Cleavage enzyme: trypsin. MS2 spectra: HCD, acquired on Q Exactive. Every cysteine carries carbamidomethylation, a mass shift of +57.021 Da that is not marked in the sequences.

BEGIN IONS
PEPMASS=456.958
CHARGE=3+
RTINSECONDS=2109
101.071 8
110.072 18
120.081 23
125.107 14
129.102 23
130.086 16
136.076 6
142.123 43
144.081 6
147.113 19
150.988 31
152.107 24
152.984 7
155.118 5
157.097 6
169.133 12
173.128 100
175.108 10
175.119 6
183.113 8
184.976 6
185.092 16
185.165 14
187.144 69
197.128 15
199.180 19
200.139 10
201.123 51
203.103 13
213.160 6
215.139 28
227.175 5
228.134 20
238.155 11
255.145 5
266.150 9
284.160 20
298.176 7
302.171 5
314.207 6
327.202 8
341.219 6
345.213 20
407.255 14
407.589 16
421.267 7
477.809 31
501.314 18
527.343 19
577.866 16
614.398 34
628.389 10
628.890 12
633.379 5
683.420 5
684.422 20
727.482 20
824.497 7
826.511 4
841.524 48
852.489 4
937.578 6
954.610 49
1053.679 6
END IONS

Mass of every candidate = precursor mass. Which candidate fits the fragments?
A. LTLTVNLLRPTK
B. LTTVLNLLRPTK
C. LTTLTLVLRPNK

Candidate B.

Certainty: 0.99
Peak labels: {"y1-H2O": 129.102, "y1-NH3": 130.086, "y1": 147.113, "int TV-CO": 173.128, "int TT-CO": 175.108, "int TV-H2O": 183.113, "int TT-H2O": 185.092, "int VL-CO": 185.165, "a2": 187.144, "b2-H2O": 197.128, "int LL-CO": 199.180, "int LN-CO": 200.139, "int TV": 201.123, "int TT": 203.103, "int VL": 213.160, "b2": 215.139, "int LL": 227.175, "int LN": 228.134, "int TTV-H2O": 284.160, "b3-H2O": 298.176, "int TTV": 302.171, "int TVL": 314.207, "y3-H2O": 327.202, "int LNL": 341.219, "y3": 345.213, "y7++": 421.267, "y8++": 477.809, "y4": 501.314, "y9++": 527.343, "y10++": 577.866, "y5": 614.398, "y11++": 628.389, "y11++ iso1": 628.890, "y6": 727.482, "y7-NH3": 824.497, "y7": 841.524, "y8-NH3": 937.578, "y8": 954.610, "y9": 1053.679}